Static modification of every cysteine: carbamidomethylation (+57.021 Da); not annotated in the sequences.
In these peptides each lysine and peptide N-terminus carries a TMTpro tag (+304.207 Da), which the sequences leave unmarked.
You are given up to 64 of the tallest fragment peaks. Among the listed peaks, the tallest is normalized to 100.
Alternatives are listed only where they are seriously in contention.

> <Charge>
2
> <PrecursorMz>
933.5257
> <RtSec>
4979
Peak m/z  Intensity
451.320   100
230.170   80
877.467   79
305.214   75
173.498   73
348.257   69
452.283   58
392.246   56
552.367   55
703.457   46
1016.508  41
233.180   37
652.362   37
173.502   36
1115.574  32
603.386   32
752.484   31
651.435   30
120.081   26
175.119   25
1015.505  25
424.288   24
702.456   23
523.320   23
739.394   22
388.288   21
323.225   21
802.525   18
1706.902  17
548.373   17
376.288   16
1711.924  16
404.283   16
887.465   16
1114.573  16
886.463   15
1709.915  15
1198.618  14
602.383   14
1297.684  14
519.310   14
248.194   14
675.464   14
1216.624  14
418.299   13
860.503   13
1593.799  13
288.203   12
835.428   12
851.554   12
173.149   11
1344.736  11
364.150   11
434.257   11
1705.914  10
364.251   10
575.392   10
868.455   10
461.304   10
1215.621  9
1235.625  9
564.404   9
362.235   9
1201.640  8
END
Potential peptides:
#1 FAESFEVTVTK [confident]
PTMs: only the fixed ones; Molecular formula: C74[13C]14H138N14[15N]4O25; Monoisotopic mass: 1865.0432 Da; Mass error: -3.4 ppm; Matched intensity: 37%; Bond coverage: 10 of 10; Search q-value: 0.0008; Measured neutral mass: 1865.037 Da
Assigned peaks:
imm F 120.081
tag ion 305.214
int(ESF) 364.150
a1 424.288
y1 451.320
b1 452.283
b2 523.320
y2 552.367
y3 651.435
b3 652.362
b4 739.394
y4 752.484
y5 851.554
b5-H2O 868.455
b5 886.463
b5 isotope 887.465
b6 1015.505
b7 1114.573
b8 1215.621
b8 isotope 1216.624

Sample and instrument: organism=Rattus norvegicus. Experimental condition: material: whole brain. Proteins were cut into peptides with trypsin. How were the spectra acquired? On Orbitrap Fusion, using HCD.